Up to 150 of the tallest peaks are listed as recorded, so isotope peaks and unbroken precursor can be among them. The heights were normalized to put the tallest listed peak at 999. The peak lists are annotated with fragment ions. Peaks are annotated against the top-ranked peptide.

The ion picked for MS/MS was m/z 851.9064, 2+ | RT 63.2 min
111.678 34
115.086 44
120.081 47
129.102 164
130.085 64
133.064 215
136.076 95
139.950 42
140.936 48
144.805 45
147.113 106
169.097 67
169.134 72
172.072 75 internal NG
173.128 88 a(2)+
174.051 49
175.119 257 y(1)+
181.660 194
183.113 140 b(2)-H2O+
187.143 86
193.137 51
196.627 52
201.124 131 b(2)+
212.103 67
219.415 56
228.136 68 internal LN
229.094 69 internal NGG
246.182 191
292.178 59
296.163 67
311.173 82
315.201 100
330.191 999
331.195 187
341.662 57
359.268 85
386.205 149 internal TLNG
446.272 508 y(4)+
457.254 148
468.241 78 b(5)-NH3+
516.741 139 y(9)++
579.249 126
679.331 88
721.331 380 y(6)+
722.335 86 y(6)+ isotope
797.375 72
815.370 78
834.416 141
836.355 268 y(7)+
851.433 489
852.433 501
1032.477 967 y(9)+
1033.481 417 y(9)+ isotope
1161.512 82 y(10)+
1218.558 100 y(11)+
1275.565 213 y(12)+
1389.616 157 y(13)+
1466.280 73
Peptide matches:
* VTLNGGEPVDC(+57.02)DGLTR	99%
Modifications: carbamidomethylation on C11; Theoretical neutral mass: 1701.7992 Da; Error: -0.6 ppm; Cleavages seen: 10 of 15; From protein: Medium/long-chain-fatty-acid--[acyl-carrier-protein] ligase MbtM (mbtM, P9WQ41)

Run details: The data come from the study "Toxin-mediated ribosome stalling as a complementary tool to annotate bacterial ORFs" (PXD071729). The material is from Mycobacterium tuberculosis H37Rv. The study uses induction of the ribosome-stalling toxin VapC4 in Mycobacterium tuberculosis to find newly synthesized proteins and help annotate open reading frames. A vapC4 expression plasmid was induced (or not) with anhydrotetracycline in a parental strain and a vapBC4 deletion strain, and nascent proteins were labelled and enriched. The protein sample was treated with trypsin for digestion. The mass spectrometer used for acquisition was Orbitrap Eclipse.